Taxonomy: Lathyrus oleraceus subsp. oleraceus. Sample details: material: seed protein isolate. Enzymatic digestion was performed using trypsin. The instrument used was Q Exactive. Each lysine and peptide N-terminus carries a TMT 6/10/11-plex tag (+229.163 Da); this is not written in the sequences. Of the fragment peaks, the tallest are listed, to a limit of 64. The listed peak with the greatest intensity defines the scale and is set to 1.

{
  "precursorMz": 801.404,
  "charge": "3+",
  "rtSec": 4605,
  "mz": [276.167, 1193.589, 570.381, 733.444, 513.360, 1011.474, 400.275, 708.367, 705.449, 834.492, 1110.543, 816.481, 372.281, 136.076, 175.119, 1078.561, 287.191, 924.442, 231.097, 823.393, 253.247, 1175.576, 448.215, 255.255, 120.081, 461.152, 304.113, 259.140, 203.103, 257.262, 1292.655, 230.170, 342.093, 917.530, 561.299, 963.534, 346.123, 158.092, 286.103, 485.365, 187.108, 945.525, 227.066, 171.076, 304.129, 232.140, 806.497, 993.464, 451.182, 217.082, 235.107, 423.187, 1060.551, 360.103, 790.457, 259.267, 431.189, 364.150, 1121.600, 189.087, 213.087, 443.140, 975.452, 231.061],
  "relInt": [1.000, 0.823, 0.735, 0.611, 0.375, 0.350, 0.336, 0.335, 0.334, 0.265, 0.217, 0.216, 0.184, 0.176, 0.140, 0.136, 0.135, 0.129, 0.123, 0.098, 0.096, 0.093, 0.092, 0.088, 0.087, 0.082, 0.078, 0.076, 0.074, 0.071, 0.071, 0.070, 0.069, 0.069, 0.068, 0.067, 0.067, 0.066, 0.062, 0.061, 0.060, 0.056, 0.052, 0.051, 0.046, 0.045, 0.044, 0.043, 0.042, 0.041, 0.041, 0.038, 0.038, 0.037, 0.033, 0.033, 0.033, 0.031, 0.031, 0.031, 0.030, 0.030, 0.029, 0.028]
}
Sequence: GILGYTEDDVVSTDFIGDTR (secure, 99%)
Elemental formula: C102[13C]4H165N24[15N]O38
Theoretical neutral mass: 2401.1852 Da
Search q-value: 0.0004
Precursor neutral mass: 2401.190 Da
What each peak is:
ion	m/z
immonium F	120.081
immonium Y	136.076
y1-NH3+	158.092
int(ST-H2O)	171.076
y1+	175.119
int(VS)	187.108
int(ST)	189.087
int(TE-CO)	203.103
int(TE-H2O)	213.087
int(TD)	217.082
whole tag	230.170
int(DD)	231.061
int(TE)	231.097
y2-NH3+	259.140
y2+	276.167
int(STD-H2O)	286.103
b1+	287.191
int(STD)	304.113
int(EDD-H2O)	342.093
int(TED)	346.123
int(EDD)	360.103
int(TDF)	364.150
a2+	372.281
b2+	400.275
y4-NH3+	431.189
y4+	448.215
int(GYTE)	451.182
int(TEDD)	461.152
a3+	485.365
b3+	513.360
y5+	561.299
b4+	570.381
a5+	705.449
y6+	708.367
b5+	733.444
a6+	806.497
b6-H2O+	816.481
y7+	823.393
b6+	834.492
y8+	924.442
b7-H2O+	945.525
b7+	963.534
y9-H2O+	993.464
y9+	1011.474
b8-H2O+	1060.551
b8+	1078.561
y10+	1110.543
b9-H2O+	1175.576
b9+	1193.589
b10+	1292.655